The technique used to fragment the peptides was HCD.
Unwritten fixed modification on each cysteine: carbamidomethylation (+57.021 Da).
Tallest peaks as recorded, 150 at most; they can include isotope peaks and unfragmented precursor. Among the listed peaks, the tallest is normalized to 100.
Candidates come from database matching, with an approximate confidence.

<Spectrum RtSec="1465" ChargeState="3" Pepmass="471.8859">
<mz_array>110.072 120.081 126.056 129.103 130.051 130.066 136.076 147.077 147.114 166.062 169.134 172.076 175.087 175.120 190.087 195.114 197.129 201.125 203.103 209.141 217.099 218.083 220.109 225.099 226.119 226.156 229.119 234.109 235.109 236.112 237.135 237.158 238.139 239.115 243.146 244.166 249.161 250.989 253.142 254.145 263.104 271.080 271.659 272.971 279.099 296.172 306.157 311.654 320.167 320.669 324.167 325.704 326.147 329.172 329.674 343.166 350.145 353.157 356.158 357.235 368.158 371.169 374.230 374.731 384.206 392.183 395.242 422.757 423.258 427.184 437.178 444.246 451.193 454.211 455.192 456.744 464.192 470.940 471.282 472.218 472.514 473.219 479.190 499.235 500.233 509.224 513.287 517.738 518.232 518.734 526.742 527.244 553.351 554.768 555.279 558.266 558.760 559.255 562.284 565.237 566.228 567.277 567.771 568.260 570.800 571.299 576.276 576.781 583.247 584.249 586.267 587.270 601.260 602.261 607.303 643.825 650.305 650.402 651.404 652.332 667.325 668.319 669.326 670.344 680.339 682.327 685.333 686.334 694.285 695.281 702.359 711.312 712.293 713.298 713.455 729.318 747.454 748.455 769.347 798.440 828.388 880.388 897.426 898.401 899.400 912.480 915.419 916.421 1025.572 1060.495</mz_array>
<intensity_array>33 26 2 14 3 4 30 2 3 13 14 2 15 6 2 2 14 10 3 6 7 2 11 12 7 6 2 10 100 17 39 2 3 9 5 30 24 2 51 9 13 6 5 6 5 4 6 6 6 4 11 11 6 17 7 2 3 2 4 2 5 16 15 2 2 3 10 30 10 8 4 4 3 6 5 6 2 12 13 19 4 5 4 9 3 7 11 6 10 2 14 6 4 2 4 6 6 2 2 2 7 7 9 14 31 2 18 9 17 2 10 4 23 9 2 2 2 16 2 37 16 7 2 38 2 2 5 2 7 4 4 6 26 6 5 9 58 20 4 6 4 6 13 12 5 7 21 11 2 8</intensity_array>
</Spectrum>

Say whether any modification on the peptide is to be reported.
None to report.

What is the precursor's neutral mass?
By the relation M = (m/z − 1.00728) × 3, M is 1412.636 Da.

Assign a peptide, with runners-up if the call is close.
DFVHSVQETHSQ (confident)

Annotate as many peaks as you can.
235.11 is a(2); 110.07 is Imm-H; 712.29 is y(6)-NH3; 120.08 is Imm-F; 601.26 is y(5); 915.42 is y(8); 576.28 is y(10) 2+; 583.25 is y(5)-H2O; 236.11 is a(2) iso1; 667.33 is b(6)-H2O; 371.17 is y(3); 526.74 is y(9) 2+; 568.26 is b(5)-H2O; 263.10 is b(2); 898.40 is y(8)-NH3; 916.42 is y(8) iso1; 324.17 is internal VHS; 518.23 is y(9)-NH3 2+; 234.11 is y(2); 586.27 is b(5); 729.32 is y(6); 602.26 is y(5) iso1; 567.77 is y(10)-NH3 2+; 499.24 is b(4); 576.78 is y(10) 2+ iso1; 567.28 is y(10)-H2O 2+; 713.30 is y(6)-NH3 iso1; 527.24 is y(9) 2+ iso1; 517.74 is y(9)-H2O 2+; 711.31 is y(6)-H2O; 306.16 is internal VHS-H2O; 326.15 is internal THS; 454.21 is y(4)-H2O; 558.27 is a(5); 368.16 is internal ETH; 455.19 is y(4)-NH3; 685.33 is b(6); 899.40 is y(8)-NH3 iso1; 587.27 is b(5) iso1; 356.16 is y(6)-H2O 2+; 828.39 is y(7); 130.05 is y(1)-NH3; 350.15 is internal ETH-H2O; 147.08 is y(1); 518.73 is y(9)-NH3 2+ iso1; 353.16 is y(3)-H2O; 584.25 is y(5)-H2O iso1; 343.17 is b(6) 2+; 384.21 is internal FVH; 686.33 is b(6) iso1

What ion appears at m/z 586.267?
Identity of m/z 586.267: b(5) - the first 5 residues (DFVHS), charge 1+.

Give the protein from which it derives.
Baculoviral IAP repeat-containing protein 7 (BIRC7, Q96CA5), residues 161 to 172.

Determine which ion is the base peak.
At m/z 235.109 the ion is a(2), which denotes the first 2 residues (DF), charge 1+, minus CO.

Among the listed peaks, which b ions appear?
b2, b4, b5 and b6.